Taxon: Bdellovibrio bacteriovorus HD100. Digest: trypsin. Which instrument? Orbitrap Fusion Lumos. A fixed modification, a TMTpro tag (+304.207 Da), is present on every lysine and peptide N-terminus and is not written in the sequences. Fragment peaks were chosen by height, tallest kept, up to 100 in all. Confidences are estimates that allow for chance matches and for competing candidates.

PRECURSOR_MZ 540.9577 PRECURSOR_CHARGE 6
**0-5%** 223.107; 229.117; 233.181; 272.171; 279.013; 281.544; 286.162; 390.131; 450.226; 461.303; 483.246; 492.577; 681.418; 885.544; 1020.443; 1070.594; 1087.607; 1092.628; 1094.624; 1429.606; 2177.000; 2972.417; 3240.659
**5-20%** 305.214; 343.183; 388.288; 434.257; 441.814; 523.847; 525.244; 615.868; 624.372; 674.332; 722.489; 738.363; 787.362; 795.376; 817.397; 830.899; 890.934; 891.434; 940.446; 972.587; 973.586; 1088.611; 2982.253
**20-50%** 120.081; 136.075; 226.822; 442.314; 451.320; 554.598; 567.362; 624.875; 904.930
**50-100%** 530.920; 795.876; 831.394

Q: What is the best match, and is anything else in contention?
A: EHNFTREEQDAFAIDSYKK
Match confidence: secure, 99%
Alternative assignments: -

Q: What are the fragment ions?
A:
m/z 120.081: immonium F
m/z 136.075: immonium Y
m/z 229.117: internal-ID
m/z 286.162: b2(2+)
m/z 305.214: whole tag
m/z 343.183: b3(2+)
m/z 434.257: b1
m/z 442.314: y2(2+)
m/z 451.320: y1
m/z 492.577: b9(3+)
m/z 523.847: y3(2+)
m/z 530.920: b10(3+)
m/z 554.598: b11(3+)
m/z 567.362: y4(2+)
m/z 615.868: y5-18(2+)
m/z 624.875: y5(2+)
m/z 674.332: b8(2+)
m/z 681.418: y6(2+)
m/z 738.363: b9(2+)
m/z 787.362: b10-17(2+)
m/z 795.876: b10(2+)
m/z 831.394: b11(2+)
m/z 904.930: b12(2+)
m/z 940.446: b13(2+)

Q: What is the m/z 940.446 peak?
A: The peak at m/z 940.446 belongs to b13(2+), i.e. the first 13 residues (EHNFTREEQDAFA), charge 2+.